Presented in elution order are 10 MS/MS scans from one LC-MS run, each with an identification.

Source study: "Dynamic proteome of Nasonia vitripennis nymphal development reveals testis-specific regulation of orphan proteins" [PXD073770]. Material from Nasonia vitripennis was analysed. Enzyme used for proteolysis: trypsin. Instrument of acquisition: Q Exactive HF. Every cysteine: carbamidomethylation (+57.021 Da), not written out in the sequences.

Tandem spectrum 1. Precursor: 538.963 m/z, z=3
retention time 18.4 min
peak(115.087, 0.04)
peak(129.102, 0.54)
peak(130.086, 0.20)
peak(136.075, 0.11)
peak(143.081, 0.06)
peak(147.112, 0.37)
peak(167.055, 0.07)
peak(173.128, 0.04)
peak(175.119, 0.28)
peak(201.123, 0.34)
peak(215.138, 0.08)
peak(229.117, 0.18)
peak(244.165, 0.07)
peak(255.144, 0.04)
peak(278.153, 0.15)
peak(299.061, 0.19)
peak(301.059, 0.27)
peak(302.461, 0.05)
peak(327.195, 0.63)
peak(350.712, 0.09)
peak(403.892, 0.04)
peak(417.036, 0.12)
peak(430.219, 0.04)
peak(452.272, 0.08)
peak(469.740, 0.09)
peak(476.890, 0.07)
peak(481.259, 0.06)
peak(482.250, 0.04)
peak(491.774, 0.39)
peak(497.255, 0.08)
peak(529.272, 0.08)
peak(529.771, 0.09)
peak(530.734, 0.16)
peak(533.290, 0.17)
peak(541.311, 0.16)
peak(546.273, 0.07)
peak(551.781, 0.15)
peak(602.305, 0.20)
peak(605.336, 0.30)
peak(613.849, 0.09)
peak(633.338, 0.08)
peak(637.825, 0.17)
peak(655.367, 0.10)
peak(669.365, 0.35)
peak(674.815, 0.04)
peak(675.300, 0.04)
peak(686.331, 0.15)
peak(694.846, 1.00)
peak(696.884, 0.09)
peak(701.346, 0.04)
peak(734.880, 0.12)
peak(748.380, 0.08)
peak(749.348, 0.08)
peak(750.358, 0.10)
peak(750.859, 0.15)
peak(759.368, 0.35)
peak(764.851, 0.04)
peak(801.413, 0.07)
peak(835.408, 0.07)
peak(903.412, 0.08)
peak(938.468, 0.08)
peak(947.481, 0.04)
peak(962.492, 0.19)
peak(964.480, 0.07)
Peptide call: RRKPDTIDVQQMK (prob. 99%)
Mods: none
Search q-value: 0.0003
Interpreted peaks: y1-H2O 129.102, y1-NH3 130.086, y1 147.112, y2 278.153, b5(2+) 327.195, b8(2+) 491.774, prec-NH3(3+) 533.290, b9(2+) 541.311, b10(2+) 605.336, y5 633.338, b11(2+) 669.365, b12(2+) 734.880, y8 962.492

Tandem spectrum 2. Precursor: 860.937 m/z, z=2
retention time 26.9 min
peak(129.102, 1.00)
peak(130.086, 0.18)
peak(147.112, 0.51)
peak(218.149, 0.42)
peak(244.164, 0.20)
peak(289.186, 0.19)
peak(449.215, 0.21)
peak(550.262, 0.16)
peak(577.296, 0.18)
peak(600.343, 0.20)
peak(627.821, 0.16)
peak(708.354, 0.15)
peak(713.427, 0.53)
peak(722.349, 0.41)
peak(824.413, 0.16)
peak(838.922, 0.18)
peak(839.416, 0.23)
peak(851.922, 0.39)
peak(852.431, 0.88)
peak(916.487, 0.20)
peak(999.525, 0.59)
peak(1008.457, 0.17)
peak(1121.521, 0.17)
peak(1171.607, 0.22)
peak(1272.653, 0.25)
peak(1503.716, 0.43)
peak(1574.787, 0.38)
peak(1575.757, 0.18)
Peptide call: RGATTIIGGGDTATCAAK (prob. 90%)
Mods: only the fixed ones
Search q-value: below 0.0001
Protein match: Phosphoglycerate kinase (A0A7M7LML8)
Position in protein: 416-433
Interpreted peaks: y1-H2O 129.102, y1-NH3 130.086, y1 147.112, y2 218.149, y3 289.186, y4 449.215, y5 550.262, b13-H2O(2+) 577.296, b6 600.343, b14-H2O(2+) 627.821, b7 713.427, y7 722.349, prec-H2O(2+) 851.922, prec-NH3(2+) 852.431, b11 999.525, y12 1121.521, b13 1171.607, b14 1272.653, b16 1503.716

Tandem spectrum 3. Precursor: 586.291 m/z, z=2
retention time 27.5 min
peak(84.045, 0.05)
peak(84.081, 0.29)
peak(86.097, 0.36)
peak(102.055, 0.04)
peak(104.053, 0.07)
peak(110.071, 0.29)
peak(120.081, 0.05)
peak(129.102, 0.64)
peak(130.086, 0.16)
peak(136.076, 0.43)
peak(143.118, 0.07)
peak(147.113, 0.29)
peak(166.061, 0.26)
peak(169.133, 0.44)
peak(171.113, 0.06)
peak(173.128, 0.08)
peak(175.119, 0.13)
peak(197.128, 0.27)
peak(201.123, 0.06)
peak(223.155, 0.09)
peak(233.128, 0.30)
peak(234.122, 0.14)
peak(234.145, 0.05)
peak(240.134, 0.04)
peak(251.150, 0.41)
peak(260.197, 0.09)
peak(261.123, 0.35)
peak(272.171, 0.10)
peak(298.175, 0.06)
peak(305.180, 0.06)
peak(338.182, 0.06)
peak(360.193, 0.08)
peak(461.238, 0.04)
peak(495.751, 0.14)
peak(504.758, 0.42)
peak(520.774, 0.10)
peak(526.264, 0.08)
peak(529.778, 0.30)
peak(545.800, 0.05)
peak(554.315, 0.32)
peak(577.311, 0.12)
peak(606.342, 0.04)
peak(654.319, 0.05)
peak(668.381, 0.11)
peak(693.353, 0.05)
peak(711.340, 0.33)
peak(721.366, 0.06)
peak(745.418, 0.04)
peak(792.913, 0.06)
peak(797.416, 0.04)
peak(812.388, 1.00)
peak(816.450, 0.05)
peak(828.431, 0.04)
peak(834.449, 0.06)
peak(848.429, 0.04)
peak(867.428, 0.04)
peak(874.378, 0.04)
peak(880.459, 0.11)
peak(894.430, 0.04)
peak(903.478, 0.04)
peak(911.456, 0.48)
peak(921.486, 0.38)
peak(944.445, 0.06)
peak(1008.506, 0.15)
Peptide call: YPVTGQTYSR (prob. 99%)
Mods: none
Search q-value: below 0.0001
Protein match: Adenylosuccinate lyase (100124133, A0A7M7LMV5)
Position in protein: 233-242
Interpreted peaks: imm. Q-NH3 84.045, imm. Y 136.076, y1 175.119, a2 233.128, b2 261.123, internal PVT 298.175, b3 360.193, b4 461.238, y9-H2O(2+) 495.751, y9(2+) 504.758, y4 526.264, y5 654.319, y6 711.340, y7 812.388, y8-NH3 894.430, y8 911.456, y9 1008.506
Looks chimeric with: IHSLDSTLASK (2+), giving y1 147.113, y2 234.145, b2 251.150, y3 305.180, b3 338.182, y6 606.342, y7 721.366, y9 921.486

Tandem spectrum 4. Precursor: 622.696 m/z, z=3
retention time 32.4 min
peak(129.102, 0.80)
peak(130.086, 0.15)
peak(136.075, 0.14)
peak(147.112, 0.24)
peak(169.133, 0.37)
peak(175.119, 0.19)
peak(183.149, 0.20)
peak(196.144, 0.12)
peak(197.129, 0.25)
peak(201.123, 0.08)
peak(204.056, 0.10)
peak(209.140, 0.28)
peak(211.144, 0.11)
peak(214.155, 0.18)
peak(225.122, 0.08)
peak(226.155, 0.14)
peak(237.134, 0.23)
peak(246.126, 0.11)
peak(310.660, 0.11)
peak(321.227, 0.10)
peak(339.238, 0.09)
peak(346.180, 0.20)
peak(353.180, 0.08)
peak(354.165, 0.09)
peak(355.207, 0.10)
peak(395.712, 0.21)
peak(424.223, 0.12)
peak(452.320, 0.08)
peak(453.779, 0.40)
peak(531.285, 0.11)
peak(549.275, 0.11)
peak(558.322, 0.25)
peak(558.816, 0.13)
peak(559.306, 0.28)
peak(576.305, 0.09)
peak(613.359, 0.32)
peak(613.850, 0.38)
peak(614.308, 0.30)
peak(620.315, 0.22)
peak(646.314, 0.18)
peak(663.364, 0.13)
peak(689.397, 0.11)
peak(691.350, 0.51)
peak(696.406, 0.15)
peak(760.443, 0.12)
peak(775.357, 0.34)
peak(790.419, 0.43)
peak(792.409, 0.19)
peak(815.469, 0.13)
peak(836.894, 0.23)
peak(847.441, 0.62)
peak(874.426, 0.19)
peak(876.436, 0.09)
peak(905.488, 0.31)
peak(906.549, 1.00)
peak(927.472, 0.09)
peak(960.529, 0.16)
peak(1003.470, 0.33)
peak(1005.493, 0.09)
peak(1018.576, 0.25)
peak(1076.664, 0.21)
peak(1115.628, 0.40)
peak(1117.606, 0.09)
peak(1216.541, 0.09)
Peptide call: HVSPAGAAVGIPLNKVHAK (prob. 99%)
Mods: none
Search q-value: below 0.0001
Protein match: Bifunctional purine biosynthesis protein ATIC (100116524, A0A7M7IVY6)
Position in protein: 268-286
Interpreted peaks: y1-H2O 129.102, y1-NH3 130.086, y1 147.112, internal IP-CO 183.149, y2-NH3 201.123, a2 209.140, internal IP 211.144, b2 237.134, b7(2+) 310.660, b8(2+) 346.180, y3 355.207, b9(2+) 395.712, b10(2+) 424.223, y8(2+) 453.779, b6 549.275, b7 620.315, b8 691.350, y6 696.406, b9 790.419, y17(2+) 815.469, b10 847.441, y8 906.549, b11 960.529, y10 1076.664

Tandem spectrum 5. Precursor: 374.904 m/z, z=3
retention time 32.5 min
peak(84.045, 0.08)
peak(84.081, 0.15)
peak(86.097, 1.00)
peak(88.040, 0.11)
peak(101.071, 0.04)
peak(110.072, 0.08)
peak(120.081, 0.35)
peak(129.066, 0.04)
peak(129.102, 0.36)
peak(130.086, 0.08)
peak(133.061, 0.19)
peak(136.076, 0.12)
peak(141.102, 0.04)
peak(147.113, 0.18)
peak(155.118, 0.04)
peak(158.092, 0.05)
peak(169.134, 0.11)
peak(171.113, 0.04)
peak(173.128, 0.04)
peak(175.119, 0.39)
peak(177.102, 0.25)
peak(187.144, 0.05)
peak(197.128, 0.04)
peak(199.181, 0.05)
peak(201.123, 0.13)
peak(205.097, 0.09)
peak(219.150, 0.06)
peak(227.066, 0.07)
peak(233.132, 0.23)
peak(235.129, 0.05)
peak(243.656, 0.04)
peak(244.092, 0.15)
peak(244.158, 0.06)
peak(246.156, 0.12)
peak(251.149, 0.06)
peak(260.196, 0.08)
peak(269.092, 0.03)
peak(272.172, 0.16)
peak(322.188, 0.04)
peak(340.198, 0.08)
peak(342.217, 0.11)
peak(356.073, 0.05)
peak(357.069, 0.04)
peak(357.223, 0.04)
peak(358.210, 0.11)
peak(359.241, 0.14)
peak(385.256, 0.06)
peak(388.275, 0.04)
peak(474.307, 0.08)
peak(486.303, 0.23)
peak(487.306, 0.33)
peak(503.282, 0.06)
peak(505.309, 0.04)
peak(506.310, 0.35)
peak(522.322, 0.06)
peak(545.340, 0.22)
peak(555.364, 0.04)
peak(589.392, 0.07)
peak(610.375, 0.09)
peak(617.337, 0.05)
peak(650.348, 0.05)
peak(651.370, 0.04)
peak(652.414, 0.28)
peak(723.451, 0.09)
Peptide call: IGTKAPGIIPR (prob. 99%)
Mods: none
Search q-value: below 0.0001
Protein match: ATP synthase subunit alpha (100118763, A0A7M6UW39)
Position in protein: 165-175
Interpreted peaks: imm. K-NH3 84.081, imm. L/I 86.097, y1-NH3 158.092, b2 171.113, y1 175.119, y2 272.172, internal GTKA 358.210, y3 385.256, y10(2+) 505.309, y5 555.364, y6 652.414, y7 723.451

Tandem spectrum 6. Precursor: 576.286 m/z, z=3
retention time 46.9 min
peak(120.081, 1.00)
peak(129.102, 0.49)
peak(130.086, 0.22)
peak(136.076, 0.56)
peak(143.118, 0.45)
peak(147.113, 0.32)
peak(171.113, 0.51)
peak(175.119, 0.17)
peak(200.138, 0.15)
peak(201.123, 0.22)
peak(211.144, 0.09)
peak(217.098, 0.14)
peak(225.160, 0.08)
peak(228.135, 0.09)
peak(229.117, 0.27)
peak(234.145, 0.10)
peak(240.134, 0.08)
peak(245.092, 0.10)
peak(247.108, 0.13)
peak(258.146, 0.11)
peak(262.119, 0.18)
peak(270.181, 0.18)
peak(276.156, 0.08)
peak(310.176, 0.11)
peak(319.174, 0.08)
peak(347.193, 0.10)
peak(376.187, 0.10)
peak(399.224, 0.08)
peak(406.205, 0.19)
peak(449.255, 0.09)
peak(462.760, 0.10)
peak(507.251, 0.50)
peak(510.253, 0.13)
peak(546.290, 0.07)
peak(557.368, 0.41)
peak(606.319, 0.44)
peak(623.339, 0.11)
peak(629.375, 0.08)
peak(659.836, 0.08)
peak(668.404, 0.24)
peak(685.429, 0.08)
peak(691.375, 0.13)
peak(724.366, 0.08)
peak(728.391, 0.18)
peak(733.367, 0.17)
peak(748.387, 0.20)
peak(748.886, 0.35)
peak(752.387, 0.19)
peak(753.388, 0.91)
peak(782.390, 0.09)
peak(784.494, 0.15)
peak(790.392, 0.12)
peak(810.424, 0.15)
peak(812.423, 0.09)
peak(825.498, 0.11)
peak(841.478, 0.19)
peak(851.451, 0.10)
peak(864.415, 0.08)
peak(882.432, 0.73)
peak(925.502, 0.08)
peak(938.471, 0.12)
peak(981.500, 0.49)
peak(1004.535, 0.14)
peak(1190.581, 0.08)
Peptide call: FNFKDHSVELYAEK (prob. 99%)
Mods: none
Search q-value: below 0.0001
Protein match: 40S ribosomal protein S3 (100114225, A0A7M7GAL4)
Position in protein: 78-91
Interpreted peaks: imm. F 120.081, y1-H2O 129.102, y1-NH3 130.086, imm. Y 136.076, y1 147.113, b2-NH3 245.092, y2-H2O 258.146, b2 262.119, y2 276.156, y3 347.193, y4 510.253, y5-NH3 606.319, y5 623.339, y11(2+) 659.836, y12-H2O(2+) 724.366, y12(2+) 733.367, y6 752.387, y13(2+) 790.392, y7 851.451

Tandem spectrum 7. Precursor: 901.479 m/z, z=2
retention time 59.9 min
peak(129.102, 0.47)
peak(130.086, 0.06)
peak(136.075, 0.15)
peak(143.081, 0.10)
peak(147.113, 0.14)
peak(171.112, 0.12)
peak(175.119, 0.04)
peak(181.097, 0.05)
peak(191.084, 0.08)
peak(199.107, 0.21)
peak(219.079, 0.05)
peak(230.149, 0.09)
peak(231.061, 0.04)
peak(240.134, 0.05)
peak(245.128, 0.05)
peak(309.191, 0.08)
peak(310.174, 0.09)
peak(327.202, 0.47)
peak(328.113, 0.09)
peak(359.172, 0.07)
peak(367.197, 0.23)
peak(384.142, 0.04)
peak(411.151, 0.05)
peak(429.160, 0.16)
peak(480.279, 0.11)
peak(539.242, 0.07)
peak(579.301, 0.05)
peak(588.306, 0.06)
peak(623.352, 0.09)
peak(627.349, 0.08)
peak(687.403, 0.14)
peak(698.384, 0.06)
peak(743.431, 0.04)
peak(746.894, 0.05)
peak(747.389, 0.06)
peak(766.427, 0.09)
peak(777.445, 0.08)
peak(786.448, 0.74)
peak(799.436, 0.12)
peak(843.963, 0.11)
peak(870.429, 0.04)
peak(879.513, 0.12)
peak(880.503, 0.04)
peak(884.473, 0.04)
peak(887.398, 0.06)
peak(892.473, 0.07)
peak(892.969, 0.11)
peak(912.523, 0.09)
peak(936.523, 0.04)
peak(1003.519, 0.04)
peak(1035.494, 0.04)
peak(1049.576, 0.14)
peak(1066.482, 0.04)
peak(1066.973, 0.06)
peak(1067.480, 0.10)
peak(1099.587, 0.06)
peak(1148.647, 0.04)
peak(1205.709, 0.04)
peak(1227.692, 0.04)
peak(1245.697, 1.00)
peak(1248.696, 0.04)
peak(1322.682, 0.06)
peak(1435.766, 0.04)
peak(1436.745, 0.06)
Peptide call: DDPTKPVHLTAFIGYK (prob. 99%)
Mods: none
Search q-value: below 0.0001
Protein match: 60S ribosomal protein L3 (A0A7M7HF12)
Position in protein: 22-37
Interpreted peaks: y1-H2O 129.102, y1-NH3 130.086, imm. Y 136.075, y1 147.113, internal IG 171.112, internal PT-H2O 181.097, internal PT 199.107, internal TK 230.149, b2 231.061, internal PTK-H2O 309.191, y2 310.174, internal PTK 327.202, b3 328.113, y3 367.197, b4-H2O 411.151, b4 429.160, y4 480.279, b5-H2O 539.242, b11-H2O(2+) 579.301, b11(2+) 588.306, y11(2+) 623.352, y5 627.349, y12(2+) 687.403, y6 698.384, b14(2+) 746.894, y14-H2O(2+) 777.445, y14(2+) 786.448, y7 799.436, y15(2+) 843.963, prec-H2O(2+) 892.473, prec-NH3(2+) 892.969, y8 912.523, b9 1003.519, y9 1049.576, y10 1148.647, y11-H2O 1227.692, y11 1245.697, b12 1322.682, b13 1435.766

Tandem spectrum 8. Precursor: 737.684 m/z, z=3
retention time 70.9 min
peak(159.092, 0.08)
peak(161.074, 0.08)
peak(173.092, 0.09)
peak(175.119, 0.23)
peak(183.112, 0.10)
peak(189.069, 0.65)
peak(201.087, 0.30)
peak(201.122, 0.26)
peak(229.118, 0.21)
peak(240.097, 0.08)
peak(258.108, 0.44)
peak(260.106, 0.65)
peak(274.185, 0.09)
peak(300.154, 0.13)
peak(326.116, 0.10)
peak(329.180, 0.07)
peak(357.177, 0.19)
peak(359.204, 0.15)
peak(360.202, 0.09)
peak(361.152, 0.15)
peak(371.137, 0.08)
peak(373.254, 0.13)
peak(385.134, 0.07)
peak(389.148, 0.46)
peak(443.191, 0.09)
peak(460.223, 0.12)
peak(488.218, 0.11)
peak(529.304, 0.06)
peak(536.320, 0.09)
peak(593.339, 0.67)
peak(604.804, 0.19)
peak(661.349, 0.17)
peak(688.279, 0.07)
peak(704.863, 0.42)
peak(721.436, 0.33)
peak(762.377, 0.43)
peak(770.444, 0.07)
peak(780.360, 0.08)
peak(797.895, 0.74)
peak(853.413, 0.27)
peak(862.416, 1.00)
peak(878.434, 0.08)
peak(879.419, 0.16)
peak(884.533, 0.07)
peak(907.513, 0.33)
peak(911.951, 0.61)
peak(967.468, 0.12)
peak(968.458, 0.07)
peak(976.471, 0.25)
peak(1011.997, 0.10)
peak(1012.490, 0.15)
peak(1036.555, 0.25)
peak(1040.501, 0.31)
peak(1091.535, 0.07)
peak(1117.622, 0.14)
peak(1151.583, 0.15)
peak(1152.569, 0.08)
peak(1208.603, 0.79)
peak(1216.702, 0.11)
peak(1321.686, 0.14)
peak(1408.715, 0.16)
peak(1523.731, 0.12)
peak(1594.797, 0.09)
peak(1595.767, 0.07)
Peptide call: MGAEVEADSLGDEWKGYVVR (prob. 99%)
Mods: none
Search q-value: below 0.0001
Protein match: 40S ribosomal protein S6 (100118087, A0A7M7G153)
Position in protein: 32-51
Interpreted peaks: imm. W 159.092, a2 161.074, internal AE-CO 173.092, y1 175.119, internal SL-H2O 183.112, b2 189.069, internal AE 201.087, internal SL 201.122, internal EV 229.118, internal GAE-H2O 240.097, internal GAE 258.108, b3 260.106, y2 274.185, internal AEV 300.154, internal GAEV 357.177, a4 361.152, b4-H2O 371.137, y3 373.254, b4 389.148, a5 460.223, b5 488.218, y4 536.320, y5 593.339, y10(2+) 604.804, y11(2+) 661.349, y12(2+) 704.863, y6 721.436, y13(2+) 762.377, y14(2+) 797.895, y15-H2O(2+) 853.413, y15(2+) 862.416, y7 907.513, y16(2+) 911.951, y17-H2O(2+) 967.468, y17(2+) 976.471, y18(2+) 1011.997, y18(2+) isotope 1012.490, y8 1036.555, y19(2+) 1040.501, y9 1151.583, y10 1208.603, y11 1321.686, y12 1408.715

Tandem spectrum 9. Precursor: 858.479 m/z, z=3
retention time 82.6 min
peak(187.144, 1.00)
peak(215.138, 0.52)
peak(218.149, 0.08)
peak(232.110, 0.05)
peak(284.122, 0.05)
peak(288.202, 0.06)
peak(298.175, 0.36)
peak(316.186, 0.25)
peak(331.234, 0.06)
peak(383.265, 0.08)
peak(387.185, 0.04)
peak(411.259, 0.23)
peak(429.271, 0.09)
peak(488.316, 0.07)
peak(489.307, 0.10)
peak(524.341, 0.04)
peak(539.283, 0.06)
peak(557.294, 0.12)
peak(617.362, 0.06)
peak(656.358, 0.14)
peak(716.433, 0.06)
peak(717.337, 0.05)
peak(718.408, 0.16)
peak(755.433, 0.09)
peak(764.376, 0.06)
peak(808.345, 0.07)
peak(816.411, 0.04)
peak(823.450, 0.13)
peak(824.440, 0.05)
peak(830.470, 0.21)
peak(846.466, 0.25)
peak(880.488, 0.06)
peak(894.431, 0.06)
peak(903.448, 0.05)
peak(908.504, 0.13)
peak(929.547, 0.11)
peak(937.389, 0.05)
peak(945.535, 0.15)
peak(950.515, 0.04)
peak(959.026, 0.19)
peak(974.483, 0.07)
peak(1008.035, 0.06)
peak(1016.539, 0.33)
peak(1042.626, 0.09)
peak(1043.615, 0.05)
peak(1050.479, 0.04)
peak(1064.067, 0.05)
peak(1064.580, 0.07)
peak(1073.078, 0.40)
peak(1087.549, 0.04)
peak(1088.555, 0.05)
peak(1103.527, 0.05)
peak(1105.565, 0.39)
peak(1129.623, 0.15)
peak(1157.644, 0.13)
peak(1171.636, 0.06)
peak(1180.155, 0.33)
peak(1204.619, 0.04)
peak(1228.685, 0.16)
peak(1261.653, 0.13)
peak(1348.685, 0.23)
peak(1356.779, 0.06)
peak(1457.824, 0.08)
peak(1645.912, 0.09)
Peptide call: TLTIIDTGIGMTKADLVNNLGTIAK (prob. 99%)
Mods: none
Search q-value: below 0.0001
Protein match: Heat shock protein 83 (A0A7M7GKI1)
Position in protein: 87-111
Interpreted peaks: a2 187.144, b2 215.138, y2 218.149, b3-H2O 298.175, b3 316.186, y3 331.234, internal IDTG 387.185, b4-H2O 411.259, b4 429.271, y5 489.307, b5-H2O 524.341, y7 716.433, y16(2+) 823.450, y8 830.470, y18(2+) 908.504, y9 929.547, y19-NH3(2+) 950.515, y19(2+) 959.026, y20-NH3(2+) 1008.035, y20(2+) 1016.539, y10 1042.626, y21-H2O(2+) 1064.067, y21-NH3(2+) 1064.580, y21(2+) 1073.078, y22(2+) 1129.623, y11 1157.644, y23-NH3(2+) 1171.636, y23(2+) 1180.155, y12 1228.685, y13 1356.779, y14 1457.824, y16 1645.912

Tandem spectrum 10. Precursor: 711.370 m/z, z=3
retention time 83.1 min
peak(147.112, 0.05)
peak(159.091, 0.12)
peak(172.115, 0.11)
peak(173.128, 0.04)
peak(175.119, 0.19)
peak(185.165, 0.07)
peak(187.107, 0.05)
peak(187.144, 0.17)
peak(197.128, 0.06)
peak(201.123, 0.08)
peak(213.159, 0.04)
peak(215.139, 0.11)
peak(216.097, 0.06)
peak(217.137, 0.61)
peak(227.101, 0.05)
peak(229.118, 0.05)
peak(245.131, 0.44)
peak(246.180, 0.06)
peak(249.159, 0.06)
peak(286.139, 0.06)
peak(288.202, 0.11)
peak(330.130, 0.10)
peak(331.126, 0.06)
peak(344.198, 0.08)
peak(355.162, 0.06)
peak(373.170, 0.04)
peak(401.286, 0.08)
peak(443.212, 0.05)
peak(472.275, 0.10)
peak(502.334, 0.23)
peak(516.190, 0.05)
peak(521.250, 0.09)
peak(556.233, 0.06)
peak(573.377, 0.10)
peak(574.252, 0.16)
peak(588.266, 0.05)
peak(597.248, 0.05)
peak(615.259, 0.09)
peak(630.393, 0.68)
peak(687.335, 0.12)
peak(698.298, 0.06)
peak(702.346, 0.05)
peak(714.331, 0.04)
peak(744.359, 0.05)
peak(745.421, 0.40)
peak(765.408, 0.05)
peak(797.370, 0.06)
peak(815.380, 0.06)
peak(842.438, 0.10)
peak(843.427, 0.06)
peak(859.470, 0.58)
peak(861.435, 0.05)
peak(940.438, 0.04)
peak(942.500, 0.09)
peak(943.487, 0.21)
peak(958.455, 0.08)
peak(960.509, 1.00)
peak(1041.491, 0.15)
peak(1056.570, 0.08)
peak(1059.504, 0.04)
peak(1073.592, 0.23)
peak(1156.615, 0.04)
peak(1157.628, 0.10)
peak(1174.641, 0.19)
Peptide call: MLVDDIGDVTITNDGATILR (prob. 99%)
Mods: none
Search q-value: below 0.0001
Protein match: T-complex protein 1 subunit alpha (100115577, A0A7M7G490)
Position in protein: 47-66
Interpreted peaks: internal VT-CO 173.128, y1 175.119, internal LV-CO 185.165, internal TI-CO 187.144, internal TI-H2O 197.128, internal VT 201.123, internal LV 213.159, internal TI 215.139, internal TN 216.097, a2 217.137, internal DI 229.118, b2 245.131, internal DIG 286.139, y2 288.202, internal VDD 330.130, internal TND 331.126, b3 344.198, internal GDVT 373.170, y3 401.286, internal LVDD 443.212, y4 502.334, b5 574.252, y6 630.393, b6 687.335, b7 744.359, y7 745.421, y8-NH3 842.438, y8 859.470, b9-H2O 940.438, y9-H2O 942.500, y9-NH3 943.487, b9 958.455, y9 960.509, b10-H2O 1041.491, y10-NH3 1056.570, b10 1059.504, y10 1073.592, y11 1174.641